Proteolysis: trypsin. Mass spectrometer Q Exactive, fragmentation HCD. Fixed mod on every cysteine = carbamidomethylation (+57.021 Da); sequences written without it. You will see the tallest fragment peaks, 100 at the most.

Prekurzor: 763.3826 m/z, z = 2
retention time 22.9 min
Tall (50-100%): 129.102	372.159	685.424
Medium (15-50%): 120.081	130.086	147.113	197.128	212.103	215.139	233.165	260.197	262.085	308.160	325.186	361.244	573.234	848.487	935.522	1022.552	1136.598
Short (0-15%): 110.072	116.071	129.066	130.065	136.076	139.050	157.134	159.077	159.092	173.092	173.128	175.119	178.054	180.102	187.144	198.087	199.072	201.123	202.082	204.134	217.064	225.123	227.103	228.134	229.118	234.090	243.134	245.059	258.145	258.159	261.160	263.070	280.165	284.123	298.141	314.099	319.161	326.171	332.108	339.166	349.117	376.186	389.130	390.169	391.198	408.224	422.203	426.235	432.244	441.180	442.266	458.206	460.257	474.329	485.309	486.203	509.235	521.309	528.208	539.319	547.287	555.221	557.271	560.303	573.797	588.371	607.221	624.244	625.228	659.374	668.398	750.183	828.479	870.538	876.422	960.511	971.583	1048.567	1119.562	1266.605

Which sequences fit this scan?
ELM(ox)NSSYPNITIK [0.99]

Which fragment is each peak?
147.113 y1 | 260.197 y2 | 361.244 y3 | 474.329 y4 | 588.371 y5 | 685.424 y6 | 848.487 y7 | 935.522 y8 | 1022.552 y9 | 1136.598 y10 | 243.134 b2 | 390.169 b3 | 129.102 y1-H2O | 130.086 y1-NH3 | 668.398 y6-NH3 | 1119.562 y10-NH3 | 1266.605 y11-NH3 | 225.123 b2-H2O | 326.171 b3-CH4SO | 372.159 b3-H2O | 486.203 b4-H2O | 573.234 b5-H2O | 215.139 a2 | 202.082 internal NS | 212.103 internal PN | 228.134 internal NI | 234.090 internal M(ox)N-CO | 262.085 internal M(ox)N | 325.186 internal PNI | 349.117 internal M(ox)NS | 426.235 internal PNIT | 442.266 internal NITI | 539.319 internal PNITI | 136.076 imm(Y)

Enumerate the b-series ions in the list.
b2 and b3.

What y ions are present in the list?
y1, y2, y3, y4, y5, y6, y7, y8, y9 and y10.

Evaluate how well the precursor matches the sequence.
The calculated value is m/z 763.3820, and the resulting error is +0.8 ppm.